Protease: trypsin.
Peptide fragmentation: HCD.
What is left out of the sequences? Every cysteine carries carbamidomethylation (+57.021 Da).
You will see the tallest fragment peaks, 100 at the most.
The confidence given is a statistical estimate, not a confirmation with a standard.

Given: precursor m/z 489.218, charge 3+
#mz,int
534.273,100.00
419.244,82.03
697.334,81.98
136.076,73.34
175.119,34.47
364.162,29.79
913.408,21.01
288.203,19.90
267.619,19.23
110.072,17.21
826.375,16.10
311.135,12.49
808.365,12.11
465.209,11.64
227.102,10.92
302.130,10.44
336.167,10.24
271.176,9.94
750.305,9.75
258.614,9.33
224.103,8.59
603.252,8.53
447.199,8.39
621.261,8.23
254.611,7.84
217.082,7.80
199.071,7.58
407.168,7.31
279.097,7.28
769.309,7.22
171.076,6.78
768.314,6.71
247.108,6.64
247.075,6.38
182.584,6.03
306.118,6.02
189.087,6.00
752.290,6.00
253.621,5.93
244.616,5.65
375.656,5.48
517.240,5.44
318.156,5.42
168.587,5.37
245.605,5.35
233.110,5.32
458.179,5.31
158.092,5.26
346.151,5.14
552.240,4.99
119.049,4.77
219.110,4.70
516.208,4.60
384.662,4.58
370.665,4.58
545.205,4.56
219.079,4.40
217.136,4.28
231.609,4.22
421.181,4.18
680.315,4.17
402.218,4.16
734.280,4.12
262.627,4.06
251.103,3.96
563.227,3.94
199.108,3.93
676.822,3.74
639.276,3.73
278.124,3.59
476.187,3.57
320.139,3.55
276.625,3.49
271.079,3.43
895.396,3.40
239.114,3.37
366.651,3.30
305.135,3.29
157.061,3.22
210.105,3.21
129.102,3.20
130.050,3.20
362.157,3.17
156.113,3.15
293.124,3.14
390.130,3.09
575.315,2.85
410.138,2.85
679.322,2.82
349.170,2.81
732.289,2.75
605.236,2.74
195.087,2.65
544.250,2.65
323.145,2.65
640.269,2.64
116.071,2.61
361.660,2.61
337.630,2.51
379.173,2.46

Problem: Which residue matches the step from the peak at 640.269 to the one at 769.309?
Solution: That is a gap of 129.040, so it matches glutamate (E) (residue mass 129.043).

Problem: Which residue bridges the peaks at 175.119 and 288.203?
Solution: The gap amounts to 113.084; the matching residue is leucine or isoleucine (L/I) at residue mass 113.084.

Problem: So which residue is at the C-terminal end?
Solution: Arginine, R.

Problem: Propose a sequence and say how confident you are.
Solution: (+42.01)-QGHTSSEYDMLR, confident, 99%

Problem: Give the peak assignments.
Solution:
110.072 H immonium
136.076 Y immonium
158.092 y1-NH3
171.076 b1
175.119 y1
189.087 internal TS
195.087 internal GH
199.071 internal SE-H2O
217.082 internal SE
219.079 internal DM-CO
239.114 internal HT
247.075 internal DM
251.103 internal YD-CO
271.176 y2-NH3
279.097 internal YD
288.203 y2
349.170 y5++
402.218 y3-NH3
410.138 internal YDM
419.244 y3
458.179 b8-NH3++
517.240 y4-NH3
534.273 y4
639.276 y11-H2O++
640.269 b6
679.322 y5-H2O
697.334 y5
752.290 b7-NH3
769.309 b7
808.365 y6-H2O
826.375 y6
895.396 y7-H2O
913.408 y7

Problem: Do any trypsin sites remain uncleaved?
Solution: No.

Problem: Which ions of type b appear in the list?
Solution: b1, b6 and b7.